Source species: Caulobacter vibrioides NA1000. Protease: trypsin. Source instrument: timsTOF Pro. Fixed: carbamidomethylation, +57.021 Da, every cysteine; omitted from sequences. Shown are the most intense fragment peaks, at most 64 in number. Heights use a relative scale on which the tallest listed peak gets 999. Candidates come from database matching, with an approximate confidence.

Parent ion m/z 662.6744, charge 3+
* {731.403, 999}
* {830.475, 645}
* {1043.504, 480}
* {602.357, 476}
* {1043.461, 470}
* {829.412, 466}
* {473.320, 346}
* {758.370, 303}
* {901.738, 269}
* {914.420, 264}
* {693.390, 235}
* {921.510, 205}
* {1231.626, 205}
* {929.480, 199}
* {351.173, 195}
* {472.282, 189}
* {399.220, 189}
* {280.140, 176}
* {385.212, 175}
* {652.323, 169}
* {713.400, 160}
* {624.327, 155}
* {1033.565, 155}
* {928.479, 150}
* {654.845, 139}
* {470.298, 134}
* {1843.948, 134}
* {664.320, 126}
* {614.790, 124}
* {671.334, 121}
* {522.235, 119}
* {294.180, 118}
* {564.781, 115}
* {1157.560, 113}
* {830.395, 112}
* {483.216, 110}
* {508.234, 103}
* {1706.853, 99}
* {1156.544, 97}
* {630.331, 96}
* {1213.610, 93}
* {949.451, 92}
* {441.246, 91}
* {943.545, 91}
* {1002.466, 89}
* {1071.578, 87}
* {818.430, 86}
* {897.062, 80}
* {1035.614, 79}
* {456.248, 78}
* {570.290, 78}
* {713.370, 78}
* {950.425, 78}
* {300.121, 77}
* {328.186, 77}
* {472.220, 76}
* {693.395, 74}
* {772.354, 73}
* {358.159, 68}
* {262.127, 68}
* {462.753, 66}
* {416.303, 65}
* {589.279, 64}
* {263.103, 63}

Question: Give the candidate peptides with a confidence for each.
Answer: {"AAHAMGLFDELVEEGKLR": "99%"}

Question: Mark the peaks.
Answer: 262.127 [b3-H2O], 263.103 [internal FD], 280.140 [b3], 351.173 [b4], 358.159 [internal DEL], 416.303 [y3], 472.282 [y8^2], 473.320 [y4], 522.235 [b10^2], 602.357 [y5], 624.327 [a7], 652.323 [b7], 713.400 [y6-H2O], 731.403 [y6], 818.430 [y14^2], 830.475 [y7], 914.420 [b9], 943.545 [y8], 1043.461 [b10], 1156.544 [b11], 1843.948 [y16]

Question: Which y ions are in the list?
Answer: y3, y4, y5, y6, y7, y8, y14 and y16.

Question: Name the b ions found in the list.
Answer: b3, b4, b7, b9, b10 and b11.